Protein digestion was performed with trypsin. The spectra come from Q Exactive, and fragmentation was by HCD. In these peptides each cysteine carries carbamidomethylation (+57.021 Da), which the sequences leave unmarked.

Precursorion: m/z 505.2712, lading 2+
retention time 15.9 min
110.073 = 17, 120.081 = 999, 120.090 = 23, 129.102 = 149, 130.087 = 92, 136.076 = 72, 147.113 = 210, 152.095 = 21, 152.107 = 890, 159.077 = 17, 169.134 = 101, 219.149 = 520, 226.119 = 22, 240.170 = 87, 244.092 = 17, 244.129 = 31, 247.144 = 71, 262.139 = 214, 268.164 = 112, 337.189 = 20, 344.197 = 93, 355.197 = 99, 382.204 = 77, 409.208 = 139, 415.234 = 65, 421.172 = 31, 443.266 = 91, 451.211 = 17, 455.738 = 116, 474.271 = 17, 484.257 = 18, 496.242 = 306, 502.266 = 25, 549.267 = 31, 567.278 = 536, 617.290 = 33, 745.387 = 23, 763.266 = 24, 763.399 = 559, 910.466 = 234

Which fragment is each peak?
y1 147.113 | y2 262.139 | y3 409.208 | y4 496.242 | y5 567.278 | y6 763.399 | y6 2+ 382.204 | y7 910.466 | y7 2+ 455.738 | b2 247.144 | b3 443.266 | y1-H2O 129.102 | y1-NH3 130.087 | y2-H2O 244.129 | y5-H2O 549.267 | y6-H2O 745.387 | a2 219.149 | internal AS 159.077 | internal K[+68.0262]A-CO 240.170 | internal K[+68.0262]A 268.164 | internal K[+68.0262]AS-H2O 337.189 | internal FK[+68.0262] 344.197 | internal K[+68.0262]AS 355.197 | internal FK[+68.0262]A 415.234 | internal ASFD 421.172 | internal FK[+68.0262]AS 502.266 | Imm-F 120.081

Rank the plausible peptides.
1. VFK[+68.0262]ASFDK (confidence 0.90)

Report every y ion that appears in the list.
y1, y2, y3, y4, y5, y6 and y7.

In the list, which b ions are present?
b2 and b3.

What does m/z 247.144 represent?
m/z 247.144 = b2; the first 2 residues (VF), charge 1+.

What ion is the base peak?
The ion observed at m/z 120.081 is Imm-F. It represents the immonium ion of phenylalanine.